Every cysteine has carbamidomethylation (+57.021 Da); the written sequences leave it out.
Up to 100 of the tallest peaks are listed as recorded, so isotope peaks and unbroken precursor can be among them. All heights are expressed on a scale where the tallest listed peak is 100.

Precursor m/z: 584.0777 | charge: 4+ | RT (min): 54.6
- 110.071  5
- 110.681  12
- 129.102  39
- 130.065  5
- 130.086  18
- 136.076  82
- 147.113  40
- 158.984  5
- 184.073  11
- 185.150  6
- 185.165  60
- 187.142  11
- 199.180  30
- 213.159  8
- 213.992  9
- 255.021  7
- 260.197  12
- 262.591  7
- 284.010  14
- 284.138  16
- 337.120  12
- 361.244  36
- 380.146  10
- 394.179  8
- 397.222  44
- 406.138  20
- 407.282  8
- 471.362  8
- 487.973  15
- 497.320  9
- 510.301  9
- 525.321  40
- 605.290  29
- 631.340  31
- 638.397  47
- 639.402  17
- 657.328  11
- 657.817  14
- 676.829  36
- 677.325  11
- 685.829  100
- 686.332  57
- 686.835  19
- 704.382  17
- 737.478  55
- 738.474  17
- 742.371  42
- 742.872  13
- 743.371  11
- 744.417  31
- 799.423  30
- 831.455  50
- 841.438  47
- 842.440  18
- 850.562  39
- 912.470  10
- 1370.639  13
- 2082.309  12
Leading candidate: VIKPWLLLGSQDAAHDLDTLK
Conf.: secure
Molecular formula: C107H173N27O31 | Theoretical neutral mass: 2332.2791 Da | Precursor mass error: +1.1 ppm | Matched intensity: 61% | Bond coverage: 11 of 20 | Protein match: Dual specificity protein phosphatase 19 (DUSP19, Q8WTR2) | Position in protein: 68-88 | Protein's organism: Homo sapiens | Neutral mass: 2332.282 Da
Labelled peaks: 147.113 (y1), 260.197 (y2), 361.244 (y3), 704.382 (y6), 841.438 (y7), 912.470 (y8), 657.328 (y12^2), 1370.639 (y13), 685.829 (y13^2), 742.371 (y14^2), 213.159 (b2), 737.478 (b6), 850.562 (b7), 129.102 (y1-H2O), 130.086 (y1-NH3), 605.290 (y11-NH3^2), 676.829 (y13-H2O^2), 185.165 (a2), 284.138 (internal PW), 397.222 (internal PWL), 525.321 (internal IKPW), 110.071 (imm. H), 677.325 (y13-H2O^2+i), 686.332 (y13^2+i), 686.835 (y13^2+2i), 742.872 (y14^2+i), 743.371 (y14^2+2i), 842.440 (y7+i)

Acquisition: The sample material stems from Homo sapiens. Fragmentation mode: HCD.